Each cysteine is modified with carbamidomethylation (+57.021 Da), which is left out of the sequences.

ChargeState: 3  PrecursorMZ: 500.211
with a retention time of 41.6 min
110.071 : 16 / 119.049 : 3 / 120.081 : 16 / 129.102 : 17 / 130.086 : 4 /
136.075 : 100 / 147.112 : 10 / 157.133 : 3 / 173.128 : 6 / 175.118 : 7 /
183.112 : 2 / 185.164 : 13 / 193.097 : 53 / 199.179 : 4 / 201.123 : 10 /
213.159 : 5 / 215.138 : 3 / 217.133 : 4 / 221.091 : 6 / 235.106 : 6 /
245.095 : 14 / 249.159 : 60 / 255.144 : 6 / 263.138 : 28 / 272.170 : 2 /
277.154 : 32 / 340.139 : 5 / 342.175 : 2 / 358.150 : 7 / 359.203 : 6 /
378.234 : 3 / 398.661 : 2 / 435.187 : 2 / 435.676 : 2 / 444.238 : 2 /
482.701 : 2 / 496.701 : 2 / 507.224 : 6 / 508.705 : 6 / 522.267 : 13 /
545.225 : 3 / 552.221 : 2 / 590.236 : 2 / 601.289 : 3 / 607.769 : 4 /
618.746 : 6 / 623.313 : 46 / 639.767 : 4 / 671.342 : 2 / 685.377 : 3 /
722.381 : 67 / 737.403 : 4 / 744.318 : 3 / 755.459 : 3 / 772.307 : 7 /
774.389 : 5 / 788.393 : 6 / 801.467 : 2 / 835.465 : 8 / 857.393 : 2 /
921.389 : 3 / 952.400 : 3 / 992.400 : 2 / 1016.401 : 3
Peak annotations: 263.138 y2, 507.224 y4, 921.389 y8, 639.767 y11 2+, 221.091 b2, 992.400 b9, 496.701 b9 2+, 545.225 b10 2+, 618.746 b11 2+, 857.393 y8-CH4SO, 607.769 y11-CH4SO 2+, 193.097 a2, 358.150 GYH internal, 110.071 Imm-H, 120.081 Imm-F, 136.075 Imm-Y
Proposed peptide: GYGYHGYGHPM[Oxidation]PF (0.40); anything else (0.60)
Measured neutral mass: 1497.611 Da

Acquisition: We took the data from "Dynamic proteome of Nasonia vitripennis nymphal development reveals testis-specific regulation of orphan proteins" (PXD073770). The sample was prepared from Nasonia vitripennis. Cleavage enzyme: trypsin. Measurements were performed with Q Exactive HF as the instrument.